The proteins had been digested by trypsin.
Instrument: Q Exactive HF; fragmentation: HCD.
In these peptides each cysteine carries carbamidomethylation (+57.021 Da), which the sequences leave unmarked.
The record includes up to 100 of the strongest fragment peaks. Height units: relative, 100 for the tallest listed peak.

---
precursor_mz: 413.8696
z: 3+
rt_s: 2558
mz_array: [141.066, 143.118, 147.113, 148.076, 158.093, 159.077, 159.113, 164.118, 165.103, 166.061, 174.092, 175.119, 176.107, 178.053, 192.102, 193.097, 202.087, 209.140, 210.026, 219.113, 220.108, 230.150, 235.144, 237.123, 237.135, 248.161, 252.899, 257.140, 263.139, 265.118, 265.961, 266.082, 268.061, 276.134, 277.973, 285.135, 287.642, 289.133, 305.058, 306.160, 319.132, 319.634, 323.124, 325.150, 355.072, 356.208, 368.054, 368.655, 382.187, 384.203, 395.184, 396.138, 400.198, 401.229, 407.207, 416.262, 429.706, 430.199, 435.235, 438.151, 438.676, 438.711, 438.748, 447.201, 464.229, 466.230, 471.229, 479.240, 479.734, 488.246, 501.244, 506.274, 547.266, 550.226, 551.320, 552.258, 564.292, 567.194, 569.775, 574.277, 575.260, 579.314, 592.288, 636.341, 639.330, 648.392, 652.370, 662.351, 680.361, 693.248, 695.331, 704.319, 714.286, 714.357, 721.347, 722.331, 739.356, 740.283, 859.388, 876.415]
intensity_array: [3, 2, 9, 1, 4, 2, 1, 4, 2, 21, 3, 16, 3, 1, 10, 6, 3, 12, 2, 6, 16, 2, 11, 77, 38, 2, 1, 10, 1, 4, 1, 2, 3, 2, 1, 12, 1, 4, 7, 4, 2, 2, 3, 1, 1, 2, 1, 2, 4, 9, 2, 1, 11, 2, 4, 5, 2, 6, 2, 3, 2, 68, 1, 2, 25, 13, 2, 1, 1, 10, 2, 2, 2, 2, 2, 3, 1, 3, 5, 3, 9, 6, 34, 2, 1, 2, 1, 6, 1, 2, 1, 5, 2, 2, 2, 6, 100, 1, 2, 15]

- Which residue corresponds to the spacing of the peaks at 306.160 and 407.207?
  Subtraction gives 101.047, which matches the residue mass of threonine (T) (101.048).

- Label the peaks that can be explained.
  - internal GT-H2O, 141.066
- y1-NH3, 158.093
- internal GT, 159.077
- y1, 175.119
- internal VH-CO, 209.140
- internal YV-CO, 235.144
- a2, 237.123
- internal VH, 237.135
- internal HF-CO, 257.140
- internal YV, 263.139
- b2, 265.118
- internal FQ, 276.134
- internal HF, 285.135
- y5-H2O 2+, 287.642
- y2-NH3, 289.133
- y2, 306.160
- internal VHF, 384.203
- internal YVH, 400.198
- y3, 407.207
- y7-H2O 2+, 429.706
- y7-NH3 2+, 430.199
- y7 2+, 438.711
- y4-NH3, 447.201
- y4, 464.229
- y8-H2O 2+, 479.240
- y8-NH3 2+, 479.734
- y8 2+, 488.246
- b4, 501.244
- internal YVHF, 547.266
- y9 2+, 569.775
- y5-H2O, 574.277
- y5-NH3, 575.260
- y5, 592.288
- y6-H2O, 721.347
- y6-NH3, 722.331
- y6, 739.356
- y7-NH3, 859.388
- y7, 876.415

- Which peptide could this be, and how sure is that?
  TYVHFQGTMR [very strong]

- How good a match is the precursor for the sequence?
  m/z (calc) = 413.8695; error = +0.3 ppm.

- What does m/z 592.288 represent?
  That's y5 at m/z 592.288, in other words the last 5 residues (QGTMR), charge 1+.

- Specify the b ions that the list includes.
  b2 and b4.

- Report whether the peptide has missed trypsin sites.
  Missed sites: 0.